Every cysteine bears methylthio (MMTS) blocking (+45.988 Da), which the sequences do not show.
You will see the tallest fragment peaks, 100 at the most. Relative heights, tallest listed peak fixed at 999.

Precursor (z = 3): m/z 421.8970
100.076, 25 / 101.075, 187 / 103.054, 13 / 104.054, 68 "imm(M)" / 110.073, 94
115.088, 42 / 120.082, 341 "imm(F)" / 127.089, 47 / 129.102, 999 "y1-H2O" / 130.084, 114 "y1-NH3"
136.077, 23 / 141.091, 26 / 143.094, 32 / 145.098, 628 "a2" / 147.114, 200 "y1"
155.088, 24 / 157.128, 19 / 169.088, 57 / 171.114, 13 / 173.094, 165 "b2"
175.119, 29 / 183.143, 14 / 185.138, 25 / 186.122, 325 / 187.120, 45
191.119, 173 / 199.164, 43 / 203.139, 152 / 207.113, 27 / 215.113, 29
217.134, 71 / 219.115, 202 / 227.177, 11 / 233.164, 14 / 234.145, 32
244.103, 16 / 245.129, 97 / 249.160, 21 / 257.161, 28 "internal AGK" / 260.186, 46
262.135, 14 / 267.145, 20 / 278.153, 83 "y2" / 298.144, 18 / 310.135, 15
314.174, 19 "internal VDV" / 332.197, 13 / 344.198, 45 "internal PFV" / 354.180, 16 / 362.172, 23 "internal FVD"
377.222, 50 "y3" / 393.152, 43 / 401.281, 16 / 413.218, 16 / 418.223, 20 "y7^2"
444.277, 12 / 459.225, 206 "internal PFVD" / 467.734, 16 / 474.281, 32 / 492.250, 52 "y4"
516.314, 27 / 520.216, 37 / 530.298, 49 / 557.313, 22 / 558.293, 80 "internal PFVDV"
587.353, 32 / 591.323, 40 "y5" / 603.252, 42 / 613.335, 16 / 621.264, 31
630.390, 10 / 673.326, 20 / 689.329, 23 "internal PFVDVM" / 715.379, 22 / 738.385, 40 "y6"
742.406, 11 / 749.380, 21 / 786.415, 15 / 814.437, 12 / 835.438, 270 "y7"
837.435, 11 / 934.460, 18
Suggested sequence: TAAGKPFVDVMK
Certainty: secure, 99%
Runners-up: none
Error: -0.1 ppm | Matched intensity: 57% | Observed mass: 1262.669 Da

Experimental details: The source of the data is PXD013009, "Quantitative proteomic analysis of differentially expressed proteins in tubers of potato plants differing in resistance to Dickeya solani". Species sampled: Solanum tuberosum. Conditions of this sample: material: tuber tissue. Digest: trypsin. Acquisition instrument: Q Exactive.